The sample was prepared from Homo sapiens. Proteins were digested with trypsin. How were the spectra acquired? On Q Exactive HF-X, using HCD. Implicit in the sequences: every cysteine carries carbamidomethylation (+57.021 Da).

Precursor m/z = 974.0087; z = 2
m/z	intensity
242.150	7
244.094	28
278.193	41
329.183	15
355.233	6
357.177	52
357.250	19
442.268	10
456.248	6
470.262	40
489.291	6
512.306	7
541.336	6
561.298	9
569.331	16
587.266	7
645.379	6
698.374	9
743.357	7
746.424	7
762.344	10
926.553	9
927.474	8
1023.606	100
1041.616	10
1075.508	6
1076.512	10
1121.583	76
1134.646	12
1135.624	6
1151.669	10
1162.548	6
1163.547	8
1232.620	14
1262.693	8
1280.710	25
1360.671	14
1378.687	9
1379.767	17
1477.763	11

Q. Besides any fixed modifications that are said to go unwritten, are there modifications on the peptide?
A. Yes, modified as follows: phosphorylation on S17 and a heavy SILAC label on R19.

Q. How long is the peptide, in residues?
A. 19 amino acid residues.

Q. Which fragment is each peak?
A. 278.193 [y2], 587.266 [y5], 743.357 [y7], 927.474 [y9], 1121.583 [y11], 561.298 [y11^2], 1378.687 [y13], 1477.763 [y14], 244.094 [b3], 357.177 [b4], 470.262 [b5], 569.331 [b6], 698.374 [b7], 489.291 [y5-H3PO4], 645.379 [y7-H3PO4], 926.553 [y10-H3PO4], 1023.606 [y11-H3PO4], 512.306 [y11-H3PO4^2], 1151.669 [y12-H3PO4], 1232.620 [y12-NH3], 1280.710 [y13-H3PO4], 1360.671 [y13-H2O], 1379.767 [y14-H3PO4], 329.183 [a4], 442.268 [a5], 541.336 [a6], 242.150 [internal AGL], 355.233 [internal AGLL]

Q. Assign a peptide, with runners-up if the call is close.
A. DAGLLVEQPPLAGVAAS[+79.9663]PR[+6.0201] (prob. 99%)

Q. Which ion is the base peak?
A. You are looking at y11-H3PO4 at m/z 1023.606, which corresponds to the last 11 residues (PPLAGVAASPR), charge 1+ after loss of phosphoric acid.

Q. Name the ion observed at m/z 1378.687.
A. The peak at m/z 1378.687 belongs to y13, i.e. the last 13 residues (EQPPLAGVAASPR), charge 1+.

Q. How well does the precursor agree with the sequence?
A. The calculated value is m/z 974.0058, and the resulting error is +3.0 ppm.